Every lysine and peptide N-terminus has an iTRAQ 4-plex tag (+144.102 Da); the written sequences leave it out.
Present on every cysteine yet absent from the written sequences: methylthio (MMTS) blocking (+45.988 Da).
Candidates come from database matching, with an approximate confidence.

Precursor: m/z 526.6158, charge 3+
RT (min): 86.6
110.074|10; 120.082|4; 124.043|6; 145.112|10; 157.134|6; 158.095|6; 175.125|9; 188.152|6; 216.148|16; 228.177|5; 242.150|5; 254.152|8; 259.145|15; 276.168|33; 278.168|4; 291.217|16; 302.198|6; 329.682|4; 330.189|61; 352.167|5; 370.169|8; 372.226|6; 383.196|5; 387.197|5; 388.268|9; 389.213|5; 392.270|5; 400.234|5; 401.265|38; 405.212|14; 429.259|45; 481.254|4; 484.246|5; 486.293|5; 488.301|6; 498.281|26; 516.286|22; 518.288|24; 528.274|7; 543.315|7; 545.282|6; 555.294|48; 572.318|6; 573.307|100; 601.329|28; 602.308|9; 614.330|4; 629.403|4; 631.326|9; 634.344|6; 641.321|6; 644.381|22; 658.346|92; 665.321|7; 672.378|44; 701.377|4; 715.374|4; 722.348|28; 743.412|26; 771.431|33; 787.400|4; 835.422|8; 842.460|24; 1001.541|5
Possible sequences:
  ANVSGVALGM(ox)IETR - near certain
PTMs: oxidation on M10
Explained intensity: 75%
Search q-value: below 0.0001
Neutral mass: 1576.826 Da
Peaks accounted for:
  158.095 y1-17
  188.152 a1
  216.148 b1
  242.150 int ALG
  259.145 y2-17
  276.168 y2
  302.198 a2
  330.189 b2
  387.197 y3-18
  401.265 a3
  405.212 y3
  429.259 b3
  498.281 b4-18
  516.286 b4
  518.288 y4
  555.294 b5-18
  573.307 b5
  601.329 y5-64
  644.381 a6
  658.346 y6-64
  665.321 y5
  672.378 b6
  722.348 y6
  743.412 b7
  771.431 y7-64
  835.422 y7

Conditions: The sample was prepared from Acidithiobacillus ferrooxidans ATCC 53993. Experimental condition: strain: ATCC 53993; material: cells; itraq mix: control (114), adapted to 100 mM CdSO4 (115), 60 min shock in 75 mM CdSO4 (116). The digestion used trypsin. Data acquired on TripleTOF 5600.